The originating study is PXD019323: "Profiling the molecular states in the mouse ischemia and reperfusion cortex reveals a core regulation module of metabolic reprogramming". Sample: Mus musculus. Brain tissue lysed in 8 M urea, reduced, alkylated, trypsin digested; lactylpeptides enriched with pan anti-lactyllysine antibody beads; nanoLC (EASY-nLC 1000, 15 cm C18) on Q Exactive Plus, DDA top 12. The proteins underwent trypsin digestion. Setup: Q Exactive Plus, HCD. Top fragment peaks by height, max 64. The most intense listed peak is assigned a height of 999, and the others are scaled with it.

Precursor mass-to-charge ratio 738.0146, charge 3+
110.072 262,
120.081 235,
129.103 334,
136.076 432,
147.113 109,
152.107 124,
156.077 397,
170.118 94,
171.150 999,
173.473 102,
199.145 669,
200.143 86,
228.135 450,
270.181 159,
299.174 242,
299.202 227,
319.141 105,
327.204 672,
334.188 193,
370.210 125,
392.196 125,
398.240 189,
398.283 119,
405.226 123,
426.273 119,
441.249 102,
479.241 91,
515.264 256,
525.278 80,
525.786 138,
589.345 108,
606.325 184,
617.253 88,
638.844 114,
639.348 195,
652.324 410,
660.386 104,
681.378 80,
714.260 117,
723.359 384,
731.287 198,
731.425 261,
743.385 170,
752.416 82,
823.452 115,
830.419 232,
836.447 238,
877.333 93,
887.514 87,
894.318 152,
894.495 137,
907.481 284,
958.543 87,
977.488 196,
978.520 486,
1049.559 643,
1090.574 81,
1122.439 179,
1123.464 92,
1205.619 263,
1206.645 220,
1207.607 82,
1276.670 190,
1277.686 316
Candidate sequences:
#1 KDDEENYLDLFSHK(hib)NMK (90%)
Modifications: hydroxyisobutyrylation on K14 | Calculated mass: 2211.0154 Da | Mass error: +3.0 ppm | Bonds covered: 10 of 16 | From protein: KH domain-containing, RNA-binding, signal transduction-associated protein 1 (Khdrbs1, Q60749) | Location: 139-155 | Taxon: Mus musculus | Neutral mass: 2211.022 Da
Fragment matches: 147.11: y1, 392.20: y3, 606.33: y4, 743.39: y5, 830.42: y6, 977.49: y7, 1090.57: y8, 1205.62: y9, 617.25: b5, 731.29: b6, 129.10: y1-H2O, 714.26: b6-NH3, 877.33: b7-NH3, 110.07: imm(H), 120.08: imm(F), 136.08: imm(Y)